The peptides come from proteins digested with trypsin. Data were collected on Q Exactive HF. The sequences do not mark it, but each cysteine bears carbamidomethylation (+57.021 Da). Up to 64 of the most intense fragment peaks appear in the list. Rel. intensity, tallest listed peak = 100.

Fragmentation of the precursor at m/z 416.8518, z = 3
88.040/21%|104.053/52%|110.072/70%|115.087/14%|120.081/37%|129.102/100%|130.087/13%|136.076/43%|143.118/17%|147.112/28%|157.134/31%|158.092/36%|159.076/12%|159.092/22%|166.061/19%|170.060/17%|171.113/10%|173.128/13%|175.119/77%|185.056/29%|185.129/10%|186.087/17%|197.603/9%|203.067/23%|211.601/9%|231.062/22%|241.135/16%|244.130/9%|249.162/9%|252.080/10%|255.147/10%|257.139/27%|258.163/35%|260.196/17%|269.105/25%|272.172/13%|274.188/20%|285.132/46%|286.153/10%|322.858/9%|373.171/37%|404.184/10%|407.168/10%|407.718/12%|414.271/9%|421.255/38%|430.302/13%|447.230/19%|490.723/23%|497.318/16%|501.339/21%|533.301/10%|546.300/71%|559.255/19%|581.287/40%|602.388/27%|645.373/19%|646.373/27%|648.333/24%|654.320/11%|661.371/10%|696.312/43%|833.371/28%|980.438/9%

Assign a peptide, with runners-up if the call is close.
MHFHDCFVR [99%]

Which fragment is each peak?
immonium D	88.04
immonium M	104.05
immonium H	110.07
immonium F	120.08
y_1-NH3+	158.09
y_1+	175.12
b_2+	269.11
y_2+	274.19
y_8+++	373.17
y_3+	421.26
y_7++	490.72
y_8++	559.26
y_4+	581.29
y_5+	696.31
y_6+	833.37
y_7+	980.44